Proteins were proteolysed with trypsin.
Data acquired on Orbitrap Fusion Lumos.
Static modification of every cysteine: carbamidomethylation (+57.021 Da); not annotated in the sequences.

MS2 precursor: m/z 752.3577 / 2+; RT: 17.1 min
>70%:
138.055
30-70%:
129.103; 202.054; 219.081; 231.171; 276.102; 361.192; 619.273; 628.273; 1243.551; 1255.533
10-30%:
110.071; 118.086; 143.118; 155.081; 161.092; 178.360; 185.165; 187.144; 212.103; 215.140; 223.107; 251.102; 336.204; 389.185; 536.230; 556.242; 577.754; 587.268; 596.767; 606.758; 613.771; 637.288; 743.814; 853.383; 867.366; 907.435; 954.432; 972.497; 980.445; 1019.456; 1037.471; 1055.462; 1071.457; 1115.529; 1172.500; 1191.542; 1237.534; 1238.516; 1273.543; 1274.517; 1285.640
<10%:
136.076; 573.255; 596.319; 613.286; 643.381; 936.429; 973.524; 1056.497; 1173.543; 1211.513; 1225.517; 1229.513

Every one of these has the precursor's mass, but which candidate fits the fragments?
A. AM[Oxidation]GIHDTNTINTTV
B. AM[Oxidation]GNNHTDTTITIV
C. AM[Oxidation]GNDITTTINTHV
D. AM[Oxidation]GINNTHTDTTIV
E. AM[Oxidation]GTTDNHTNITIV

Option D.

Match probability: 0.99
Ion assignments: y1 at 118.086 | y2 at 231.171 | y10 at 1115.529 | y12 at 1285.640 | b2 at 219.081 | b3 at 276.102 | b4 at 389.185 | b10 at 1071.457 | b10++ at 536.230 | b11 at 1172.500 | b12 at 1273.543 | b12++ at 637.288 | b2-CH4SO at 155.081 | b3-CH4SO at 212.103 | b11-H2O++ at 577.754 | b12-H2O at 1255.533 | b12-H2O++ at 628.273 | a4 at 361.192 | immonium H at 110.071